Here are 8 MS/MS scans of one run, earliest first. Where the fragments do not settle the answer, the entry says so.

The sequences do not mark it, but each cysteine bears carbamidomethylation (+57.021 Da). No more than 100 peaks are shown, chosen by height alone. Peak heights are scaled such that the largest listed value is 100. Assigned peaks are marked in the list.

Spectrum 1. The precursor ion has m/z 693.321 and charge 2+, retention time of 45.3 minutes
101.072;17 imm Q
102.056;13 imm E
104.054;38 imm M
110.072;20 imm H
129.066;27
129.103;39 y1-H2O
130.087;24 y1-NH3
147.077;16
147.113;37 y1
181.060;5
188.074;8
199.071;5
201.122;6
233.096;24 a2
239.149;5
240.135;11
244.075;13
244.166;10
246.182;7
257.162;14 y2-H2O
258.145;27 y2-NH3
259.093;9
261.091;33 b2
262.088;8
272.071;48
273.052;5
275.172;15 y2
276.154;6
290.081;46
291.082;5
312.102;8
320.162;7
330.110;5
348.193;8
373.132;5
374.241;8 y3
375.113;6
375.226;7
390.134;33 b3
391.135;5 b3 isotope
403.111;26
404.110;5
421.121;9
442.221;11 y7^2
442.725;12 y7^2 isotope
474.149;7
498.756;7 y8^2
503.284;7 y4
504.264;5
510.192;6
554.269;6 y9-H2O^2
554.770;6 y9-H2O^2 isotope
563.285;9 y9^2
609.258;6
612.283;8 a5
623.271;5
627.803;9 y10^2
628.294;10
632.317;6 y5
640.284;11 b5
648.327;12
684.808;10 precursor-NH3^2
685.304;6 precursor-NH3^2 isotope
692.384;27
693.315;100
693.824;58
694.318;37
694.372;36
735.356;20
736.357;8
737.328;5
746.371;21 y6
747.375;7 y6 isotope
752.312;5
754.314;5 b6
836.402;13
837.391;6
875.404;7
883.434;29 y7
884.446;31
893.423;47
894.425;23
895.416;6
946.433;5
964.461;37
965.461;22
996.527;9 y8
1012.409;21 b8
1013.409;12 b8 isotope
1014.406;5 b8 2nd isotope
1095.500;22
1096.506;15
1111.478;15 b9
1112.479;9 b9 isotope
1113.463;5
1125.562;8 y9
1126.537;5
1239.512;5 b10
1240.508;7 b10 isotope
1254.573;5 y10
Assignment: MEELHNQ[Deamidated]EVQK
Probability: 0.95
Alternatives: MEELHN[Deamidated]QEVQK (0.05)
The site of the modification is ambiguous.
Residues whose order the peaks leave open: none
Likely co-fragmented peptide: ECMAGTSGSEEVK [z=2] - y2 246.182, b2 290.081, y3 375.226, b3 421.121, y7 735.356, y8 836.402, y9 893.423, y10 964.461, y11 1095.500

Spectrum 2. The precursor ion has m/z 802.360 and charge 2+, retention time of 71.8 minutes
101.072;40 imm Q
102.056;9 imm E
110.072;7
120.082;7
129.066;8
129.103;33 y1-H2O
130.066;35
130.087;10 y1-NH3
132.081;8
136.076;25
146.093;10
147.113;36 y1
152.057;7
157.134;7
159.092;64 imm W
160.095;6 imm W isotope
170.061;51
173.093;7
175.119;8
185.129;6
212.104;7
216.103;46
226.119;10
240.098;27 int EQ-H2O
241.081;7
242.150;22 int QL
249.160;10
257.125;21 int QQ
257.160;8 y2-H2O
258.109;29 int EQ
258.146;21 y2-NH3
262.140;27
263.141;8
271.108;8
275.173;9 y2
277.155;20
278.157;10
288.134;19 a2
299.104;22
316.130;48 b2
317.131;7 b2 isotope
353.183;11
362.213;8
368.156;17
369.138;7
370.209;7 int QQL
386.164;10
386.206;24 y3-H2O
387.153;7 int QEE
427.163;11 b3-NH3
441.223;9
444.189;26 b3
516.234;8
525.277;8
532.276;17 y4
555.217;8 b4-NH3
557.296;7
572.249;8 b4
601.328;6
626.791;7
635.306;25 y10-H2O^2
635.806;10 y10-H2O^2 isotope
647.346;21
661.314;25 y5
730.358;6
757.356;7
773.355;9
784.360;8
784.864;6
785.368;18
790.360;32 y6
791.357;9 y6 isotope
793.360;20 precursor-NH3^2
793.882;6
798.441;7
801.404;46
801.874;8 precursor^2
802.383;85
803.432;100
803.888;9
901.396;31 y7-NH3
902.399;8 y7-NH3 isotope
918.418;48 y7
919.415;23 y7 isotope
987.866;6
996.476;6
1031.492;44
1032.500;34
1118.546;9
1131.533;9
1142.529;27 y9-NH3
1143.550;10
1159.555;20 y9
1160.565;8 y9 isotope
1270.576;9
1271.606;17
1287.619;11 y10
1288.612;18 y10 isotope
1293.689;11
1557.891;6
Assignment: WEQQLQEEQEQK as its M+1 isotope
Probability: 0.90
Residues whose order the peaks leave open: W1-E2, Q9-E10

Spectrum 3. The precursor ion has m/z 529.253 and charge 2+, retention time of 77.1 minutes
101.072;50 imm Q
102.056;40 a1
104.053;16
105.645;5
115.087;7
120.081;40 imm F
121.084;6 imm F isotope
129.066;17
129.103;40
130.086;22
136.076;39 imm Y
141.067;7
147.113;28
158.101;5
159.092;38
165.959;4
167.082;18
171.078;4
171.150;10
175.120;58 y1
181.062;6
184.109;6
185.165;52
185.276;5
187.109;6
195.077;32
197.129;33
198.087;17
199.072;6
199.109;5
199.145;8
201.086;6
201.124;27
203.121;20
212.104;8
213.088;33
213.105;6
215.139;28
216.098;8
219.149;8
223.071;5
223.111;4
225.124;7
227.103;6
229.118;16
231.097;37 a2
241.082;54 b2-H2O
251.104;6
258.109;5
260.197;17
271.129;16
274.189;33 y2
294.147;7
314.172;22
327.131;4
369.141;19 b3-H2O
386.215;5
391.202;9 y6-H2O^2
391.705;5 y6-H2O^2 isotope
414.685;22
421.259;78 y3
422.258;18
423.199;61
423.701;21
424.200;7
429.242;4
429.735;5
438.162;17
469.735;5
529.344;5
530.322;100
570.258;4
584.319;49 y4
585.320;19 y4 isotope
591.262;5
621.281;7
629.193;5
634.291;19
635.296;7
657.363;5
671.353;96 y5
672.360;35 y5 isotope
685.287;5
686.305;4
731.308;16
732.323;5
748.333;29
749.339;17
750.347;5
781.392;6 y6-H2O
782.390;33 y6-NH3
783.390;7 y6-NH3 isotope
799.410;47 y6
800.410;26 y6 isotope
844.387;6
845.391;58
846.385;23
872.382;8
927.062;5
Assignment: Q[Deamidated]EQSYFVR
Probability: 0.85
Alternatives: QEQSYFVR as its M+1 isotope (0.15)
Deamidation and a 13C precursor both add about 1 Da.
Residues whose order the peaks leave open: Q1-E2

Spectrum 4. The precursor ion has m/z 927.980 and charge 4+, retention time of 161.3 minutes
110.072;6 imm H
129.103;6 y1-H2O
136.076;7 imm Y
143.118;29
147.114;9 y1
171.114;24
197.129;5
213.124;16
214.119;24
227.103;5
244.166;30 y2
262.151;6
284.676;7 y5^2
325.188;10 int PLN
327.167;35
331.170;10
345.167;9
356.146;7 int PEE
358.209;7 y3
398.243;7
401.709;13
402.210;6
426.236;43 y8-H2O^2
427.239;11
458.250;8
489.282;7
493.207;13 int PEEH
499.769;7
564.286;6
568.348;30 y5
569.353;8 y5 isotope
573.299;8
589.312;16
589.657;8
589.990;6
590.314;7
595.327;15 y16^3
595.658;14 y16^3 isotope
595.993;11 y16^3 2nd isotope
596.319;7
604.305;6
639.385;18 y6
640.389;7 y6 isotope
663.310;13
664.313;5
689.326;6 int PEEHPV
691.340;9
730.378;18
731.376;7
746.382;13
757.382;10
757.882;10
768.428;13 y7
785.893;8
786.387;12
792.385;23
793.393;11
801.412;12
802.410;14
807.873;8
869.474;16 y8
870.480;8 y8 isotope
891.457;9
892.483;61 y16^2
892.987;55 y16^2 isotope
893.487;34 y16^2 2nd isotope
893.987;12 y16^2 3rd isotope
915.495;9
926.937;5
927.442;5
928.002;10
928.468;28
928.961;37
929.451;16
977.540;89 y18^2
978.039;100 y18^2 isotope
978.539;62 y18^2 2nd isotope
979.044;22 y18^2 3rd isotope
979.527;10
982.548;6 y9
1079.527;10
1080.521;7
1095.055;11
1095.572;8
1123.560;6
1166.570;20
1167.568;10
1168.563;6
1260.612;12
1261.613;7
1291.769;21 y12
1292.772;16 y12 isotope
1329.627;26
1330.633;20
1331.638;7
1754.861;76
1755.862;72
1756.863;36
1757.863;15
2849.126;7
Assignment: EKIWHHTFYN[Deamidated]ELRVAPEEHPVLLTEAPLNPK
Probability: 0.70
Alternatives: EKIWHHTFYNELRVAPEEHPVLLTEAPLNPK as its M+1 isotope (0.20)
Deamidation and a 13C precursor both add about 1 Da.

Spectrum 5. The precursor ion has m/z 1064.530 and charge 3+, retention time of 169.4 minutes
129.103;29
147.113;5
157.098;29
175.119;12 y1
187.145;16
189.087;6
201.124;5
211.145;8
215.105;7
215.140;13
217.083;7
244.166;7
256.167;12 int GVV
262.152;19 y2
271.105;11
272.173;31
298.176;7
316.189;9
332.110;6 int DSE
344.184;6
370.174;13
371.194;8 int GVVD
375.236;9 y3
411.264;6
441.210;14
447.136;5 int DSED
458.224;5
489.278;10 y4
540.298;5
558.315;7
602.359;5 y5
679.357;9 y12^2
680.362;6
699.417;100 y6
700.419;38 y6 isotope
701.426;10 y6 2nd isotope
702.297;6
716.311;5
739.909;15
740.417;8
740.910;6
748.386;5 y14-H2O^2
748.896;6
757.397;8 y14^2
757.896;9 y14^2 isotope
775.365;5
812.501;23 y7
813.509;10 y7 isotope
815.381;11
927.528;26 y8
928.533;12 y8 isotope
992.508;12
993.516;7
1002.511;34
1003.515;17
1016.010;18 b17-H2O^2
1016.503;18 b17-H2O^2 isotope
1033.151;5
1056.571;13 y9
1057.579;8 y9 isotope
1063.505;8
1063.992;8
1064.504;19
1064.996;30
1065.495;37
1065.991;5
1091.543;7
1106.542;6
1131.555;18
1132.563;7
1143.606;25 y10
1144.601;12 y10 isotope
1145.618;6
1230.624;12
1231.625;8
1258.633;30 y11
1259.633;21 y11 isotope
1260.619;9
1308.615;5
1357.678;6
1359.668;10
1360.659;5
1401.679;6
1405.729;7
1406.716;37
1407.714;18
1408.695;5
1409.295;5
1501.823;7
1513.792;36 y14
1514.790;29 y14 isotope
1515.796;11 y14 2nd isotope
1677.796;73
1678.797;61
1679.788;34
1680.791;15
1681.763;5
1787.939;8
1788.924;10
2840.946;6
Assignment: CEELIPEYLN[Deamidated]FIRGVVDSEDLPLNISR
Probability: 0.50
Alternatives: CEELIPEYLNFIRGVVDSEDLPLNISR as its M+1 isotope (0.45)
Deamidation and a 13C precursor both add about 1 Da.

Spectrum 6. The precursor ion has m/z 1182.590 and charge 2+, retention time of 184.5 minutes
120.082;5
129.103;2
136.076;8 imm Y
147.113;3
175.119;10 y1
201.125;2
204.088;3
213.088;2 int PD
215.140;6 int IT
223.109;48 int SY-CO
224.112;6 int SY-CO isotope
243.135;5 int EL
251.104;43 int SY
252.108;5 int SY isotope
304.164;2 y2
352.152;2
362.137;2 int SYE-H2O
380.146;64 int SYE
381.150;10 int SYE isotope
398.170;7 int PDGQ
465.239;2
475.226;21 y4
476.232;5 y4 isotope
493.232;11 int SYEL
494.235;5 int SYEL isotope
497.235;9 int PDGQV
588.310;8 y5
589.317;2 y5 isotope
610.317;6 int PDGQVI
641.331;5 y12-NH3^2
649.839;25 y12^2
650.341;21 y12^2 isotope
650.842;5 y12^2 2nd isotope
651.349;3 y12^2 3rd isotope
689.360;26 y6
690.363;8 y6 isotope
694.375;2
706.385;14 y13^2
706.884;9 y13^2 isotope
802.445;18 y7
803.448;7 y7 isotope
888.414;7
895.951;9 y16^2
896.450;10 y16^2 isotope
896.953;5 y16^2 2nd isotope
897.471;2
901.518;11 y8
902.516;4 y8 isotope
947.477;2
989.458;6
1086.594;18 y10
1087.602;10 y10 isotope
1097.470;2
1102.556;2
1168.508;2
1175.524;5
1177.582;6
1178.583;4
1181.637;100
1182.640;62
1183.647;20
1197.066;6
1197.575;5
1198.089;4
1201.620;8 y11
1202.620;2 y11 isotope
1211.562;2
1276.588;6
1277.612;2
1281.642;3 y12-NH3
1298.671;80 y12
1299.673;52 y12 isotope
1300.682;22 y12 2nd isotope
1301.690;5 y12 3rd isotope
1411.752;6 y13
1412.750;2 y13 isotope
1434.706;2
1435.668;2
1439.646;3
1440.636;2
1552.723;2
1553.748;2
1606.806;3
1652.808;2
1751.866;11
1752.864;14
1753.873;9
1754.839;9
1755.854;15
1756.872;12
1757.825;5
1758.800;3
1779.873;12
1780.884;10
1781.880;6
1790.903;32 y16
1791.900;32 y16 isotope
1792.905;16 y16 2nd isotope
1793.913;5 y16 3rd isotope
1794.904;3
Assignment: [Carbamyl]-SSVEKSYELPDGQVITIGNER
Probability: 0.95
Residues whose order the peaks leave open: S1-K5, S6-E8, G12-Q13, G18-N19

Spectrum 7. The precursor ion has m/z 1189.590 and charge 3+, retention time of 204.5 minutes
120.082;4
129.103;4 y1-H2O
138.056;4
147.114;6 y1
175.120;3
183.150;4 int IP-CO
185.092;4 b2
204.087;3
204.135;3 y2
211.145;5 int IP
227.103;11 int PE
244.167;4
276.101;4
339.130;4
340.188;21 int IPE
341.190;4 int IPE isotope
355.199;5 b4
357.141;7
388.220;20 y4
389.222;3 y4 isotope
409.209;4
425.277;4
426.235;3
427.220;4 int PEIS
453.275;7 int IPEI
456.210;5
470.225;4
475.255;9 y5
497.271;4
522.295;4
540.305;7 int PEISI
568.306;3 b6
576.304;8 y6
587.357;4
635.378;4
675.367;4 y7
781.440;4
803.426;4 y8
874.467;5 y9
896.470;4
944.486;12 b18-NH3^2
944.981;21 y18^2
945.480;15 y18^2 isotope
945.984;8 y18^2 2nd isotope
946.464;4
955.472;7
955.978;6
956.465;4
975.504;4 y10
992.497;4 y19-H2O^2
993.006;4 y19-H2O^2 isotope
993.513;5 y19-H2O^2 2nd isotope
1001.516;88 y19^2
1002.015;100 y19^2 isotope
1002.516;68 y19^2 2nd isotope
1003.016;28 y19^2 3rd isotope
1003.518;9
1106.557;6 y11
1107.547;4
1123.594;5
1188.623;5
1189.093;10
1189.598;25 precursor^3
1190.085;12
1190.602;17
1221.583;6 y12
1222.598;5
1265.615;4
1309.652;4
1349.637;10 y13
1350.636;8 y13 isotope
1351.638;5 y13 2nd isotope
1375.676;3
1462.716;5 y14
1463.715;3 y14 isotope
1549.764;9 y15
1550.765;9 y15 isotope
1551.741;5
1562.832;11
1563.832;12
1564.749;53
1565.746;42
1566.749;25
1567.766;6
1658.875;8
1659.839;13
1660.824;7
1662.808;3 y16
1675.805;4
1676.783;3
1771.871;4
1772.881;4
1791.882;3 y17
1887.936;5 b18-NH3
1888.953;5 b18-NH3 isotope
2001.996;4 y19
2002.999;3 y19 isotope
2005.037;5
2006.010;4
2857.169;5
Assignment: PSVANVGSHCDLSLKIPEISIQDMTAQVTSPSGK
Probability: 0.90
Residues whose order the peaks leave open: P1-S2, V3-A4, N5-V6, G7-K15, P31-S32

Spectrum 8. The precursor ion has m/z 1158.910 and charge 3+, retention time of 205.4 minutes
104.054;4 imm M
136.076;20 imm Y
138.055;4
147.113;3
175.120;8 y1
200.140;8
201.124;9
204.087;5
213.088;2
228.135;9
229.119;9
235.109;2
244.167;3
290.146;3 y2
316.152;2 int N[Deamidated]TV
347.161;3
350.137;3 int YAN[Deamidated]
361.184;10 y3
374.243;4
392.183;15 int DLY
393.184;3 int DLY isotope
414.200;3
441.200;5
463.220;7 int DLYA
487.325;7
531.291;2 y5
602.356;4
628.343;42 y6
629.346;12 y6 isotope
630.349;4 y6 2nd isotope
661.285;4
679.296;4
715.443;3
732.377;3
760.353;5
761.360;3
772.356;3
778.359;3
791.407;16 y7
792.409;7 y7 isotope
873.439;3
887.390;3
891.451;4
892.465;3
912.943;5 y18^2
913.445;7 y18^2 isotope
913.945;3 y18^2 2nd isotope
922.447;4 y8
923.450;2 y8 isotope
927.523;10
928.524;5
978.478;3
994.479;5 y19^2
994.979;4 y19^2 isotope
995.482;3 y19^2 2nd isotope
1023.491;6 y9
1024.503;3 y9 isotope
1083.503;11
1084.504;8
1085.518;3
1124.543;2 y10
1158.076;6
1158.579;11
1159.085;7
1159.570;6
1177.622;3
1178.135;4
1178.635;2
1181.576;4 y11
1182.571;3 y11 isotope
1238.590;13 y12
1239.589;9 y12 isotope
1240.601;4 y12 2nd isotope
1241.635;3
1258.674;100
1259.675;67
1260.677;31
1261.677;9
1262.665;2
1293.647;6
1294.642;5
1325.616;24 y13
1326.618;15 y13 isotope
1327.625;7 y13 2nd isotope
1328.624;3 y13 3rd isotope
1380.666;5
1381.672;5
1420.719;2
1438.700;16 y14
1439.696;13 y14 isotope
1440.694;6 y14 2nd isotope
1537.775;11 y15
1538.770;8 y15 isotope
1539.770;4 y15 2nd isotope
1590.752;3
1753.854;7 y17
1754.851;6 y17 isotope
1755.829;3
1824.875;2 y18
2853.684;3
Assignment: IMKCDVDIRKDLYAN[Deamidated]TVLSGGTTMYPGIADR
Probability: 0.98
Residues whose order the peaks leave open: I1-L12, N15-T16, G27-I28

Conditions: The material is from Homo sapiens. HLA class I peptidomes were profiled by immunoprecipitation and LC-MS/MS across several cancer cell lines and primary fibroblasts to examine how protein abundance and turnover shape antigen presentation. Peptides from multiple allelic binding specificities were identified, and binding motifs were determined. Experimental condition: material: cells; extract: HLA class I bound peptides (immunoprecipitation); fraction: SCX fraction 1. Fragmented using HCD.